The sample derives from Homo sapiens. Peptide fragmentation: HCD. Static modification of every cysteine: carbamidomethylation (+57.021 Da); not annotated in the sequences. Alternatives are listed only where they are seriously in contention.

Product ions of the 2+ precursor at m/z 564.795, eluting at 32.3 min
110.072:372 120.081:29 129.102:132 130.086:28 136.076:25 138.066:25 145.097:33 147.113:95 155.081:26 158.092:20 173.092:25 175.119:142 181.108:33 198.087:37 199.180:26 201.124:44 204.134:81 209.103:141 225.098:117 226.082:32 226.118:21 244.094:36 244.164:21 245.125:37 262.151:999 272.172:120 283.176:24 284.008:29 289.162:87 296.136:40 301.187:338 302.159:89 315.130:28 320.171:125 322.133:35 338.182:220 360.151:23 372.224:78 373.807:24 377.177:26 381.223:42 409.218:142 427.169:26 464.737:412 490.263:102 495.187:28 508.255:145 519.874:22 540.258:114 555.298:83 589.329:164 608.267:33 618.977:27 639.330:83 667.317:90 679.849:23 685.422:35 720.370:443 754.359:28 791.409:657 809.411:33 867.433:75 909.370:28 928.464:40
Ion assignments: 262.151 (y2); 791.409 (y7); 720.370 (y6); 464.737 (y8 2+); 110.072 (Imm-H); 338.182 (b3); 589.329 (y5); 508.255 (y9 2+); 409.218 (b4); 175.119 (y1); 209.103 (HA internal); 320.171 (b6 2+); 225.098 (SH internal); 540.258 (b5); 490.263 (y4); 639.330 (b6); 867.433 (b8); 201.124 (b2); 381.223 (a4); 928.464 (y8); 296.136 (SHA internal); 245.125 (y2-NH3); 181.108 (HA-CO internal); 377.177 (y3); 360.151 (y3-NH3); 158.092 (y1-NH3)
Best hit: LSHAMVIDSR
ID confidence: near certain, 99%
Runners-up: n/a
PTMs: none
Molecular formula: C47H81N15O15S
Cleavages seen: 9 of 9
Protein match: Sorting and assembly machinery component 50 homolog (SAMM50, Q9Y512)
Residues: 258-267
Organism: Homo sapiens
Observed mass: 1127.575 Da